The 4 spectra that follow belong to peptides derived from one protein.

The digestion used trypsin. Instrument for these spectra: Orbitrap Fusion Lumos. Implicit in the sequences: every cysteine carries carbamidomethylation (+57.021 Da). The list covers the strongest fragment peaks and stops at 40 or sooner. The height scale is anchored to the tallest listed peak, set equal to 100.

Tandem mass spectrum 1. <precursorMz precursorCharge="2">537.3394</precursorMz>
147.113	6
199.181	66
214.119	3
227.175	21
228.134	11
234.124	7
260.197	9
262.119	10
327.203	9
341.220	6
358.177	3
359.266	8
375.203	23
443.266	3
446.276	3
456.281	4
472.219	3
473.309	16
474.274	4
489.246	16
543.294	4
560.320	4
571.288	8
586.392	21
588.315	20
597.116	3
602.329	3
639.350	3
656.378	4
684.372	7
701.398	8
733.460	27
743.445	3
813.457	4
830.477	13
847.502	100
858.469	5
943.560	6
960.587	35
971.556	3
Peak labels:
mz,ion
147.11,y1
199.18,a2
214.12,internal NV
227.18,b2
228.13,internal LN
234.12,internal NF-CO
260.20,y2
262.12,internal NF
327.20,internal LNV
341.22,b3
359.27,y3
375.20,internal LNF
456.28,y4-NH3
473.31,y4
474.27,internal FLNV
489.25,internal NFLN
586.39,y5
733.46,y6
830.48,y7-NH3
847.50,y7
943.56,y8-NH3
960.59,y8
Ranked matches:
#1 ILNFLNVLK	99%

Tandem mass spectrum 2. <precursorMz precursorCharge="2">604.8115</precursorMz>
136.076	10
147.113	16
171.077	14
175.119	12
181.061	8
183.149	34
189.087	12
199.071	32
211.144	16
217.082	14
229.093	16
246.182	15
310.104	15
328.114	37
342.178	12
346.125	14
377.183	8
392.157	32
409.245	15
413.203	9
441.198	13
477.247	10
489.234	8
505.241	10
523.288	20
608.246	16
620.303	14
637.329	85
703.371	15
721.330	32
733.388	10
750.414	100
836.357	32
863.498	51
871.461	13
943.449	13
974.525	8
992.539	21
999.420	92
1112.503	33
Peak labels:
mz,ion
136.08,Imm-Y
147.11,y1
189.09,a2
199.07,b2-H2O
217.08,b2
229.09,internal NN
246.18,y2
328.11,b3-H2O
342.18,internal LNN
346.13,b3
377.18,internal NYV
392.16,internal NNY
409.25,y3
441.20,b4-H2O
505.24,internal LNNY
523.29,y4
620.30,y5-NH3
637.33,y5
733.39,y6-NH3
750.41,y6
863.50,y7
974.53,y8-H2O
992.54,y8
Ranked matches:
#1 ESELLNNYVK	99%

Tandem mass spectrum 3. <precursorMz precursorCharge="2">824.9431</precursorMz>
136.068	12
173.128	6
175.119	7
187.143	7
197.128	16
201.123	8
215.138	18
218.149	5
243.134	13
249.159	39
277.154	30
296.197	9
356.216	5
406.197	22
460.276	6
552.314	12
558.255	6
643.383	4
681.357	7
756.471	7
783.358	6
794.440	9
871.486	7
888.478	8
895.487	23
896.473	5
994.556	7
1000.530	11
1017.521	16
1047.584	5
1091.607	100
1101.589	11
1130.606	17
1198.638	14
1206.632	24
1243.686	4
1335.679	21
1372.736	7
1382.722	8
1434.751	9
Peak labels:
mz,ion
201.12,y2-NH3
218.15,y2
249.16,a2
277.15,b2
356.22,internal LEI
406.20,b3
460.28,y4
888.48,y8
1017.52,y9
1130.61,y10
1243.69,y11
1372.74,y12
Ranked matches:
#1 YLEILENNSLEIAK	99%
Likely also present: LTVEDPVTLEYITR (2+), giving y1 175.12, b2 215.14, y4 552.31, y5 681.36, y6 794.44, y7 895.49, y8 994.56, y9 1091.61, y10 1206.63, y11 1335.68, y12 1434.75

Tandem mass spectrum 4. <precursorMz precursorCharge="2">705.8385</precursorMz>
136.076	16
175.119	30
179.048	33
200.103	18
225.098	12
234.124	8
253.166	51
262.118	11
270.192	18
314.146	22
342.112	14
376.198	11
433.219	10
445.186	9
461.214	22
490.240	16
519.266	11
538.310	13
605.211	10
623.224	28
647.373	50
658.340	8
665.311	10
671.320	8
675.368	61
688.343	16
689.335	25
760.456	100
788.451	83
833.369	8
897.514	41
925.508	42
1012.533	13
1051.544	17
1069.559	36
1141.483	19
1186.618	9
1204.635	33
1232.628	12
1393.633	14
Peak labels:
mz,ion
136.08,Imm-Y
179.05,y1
225.10,internal HS
253.17,b2-NH3
270.19,b2
342.11,y2
445.19,internal HSGY
519.27,internal PGNHL
538.31,b5
605.21,y5-H2O
623.22,y5
647.37,a6
658.34,b6-NH3
675.37,b6
760.46,a7
788.45,b7
897.51,a8
925.51,b8
1051.54,b10-H2O
1069.56,b10
1141.48,y10
1204.64,a11
1232.63,b11
Ranked matches:
#1 LRPGNHLHSGYC	99%

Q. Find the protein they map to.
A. Uncharacterized protein (g.29678, A0A1B6ENC0, Cuerna arida).

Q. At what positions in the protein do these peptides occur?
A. YLEILENNSLEIAK (382-395), ESELLNNYVK (407-416), ILNFLNVLK (417-425), LRPGNHLHSGYC (544-555).

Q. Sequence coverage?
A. Out of 555 residues, 45; that is 8%.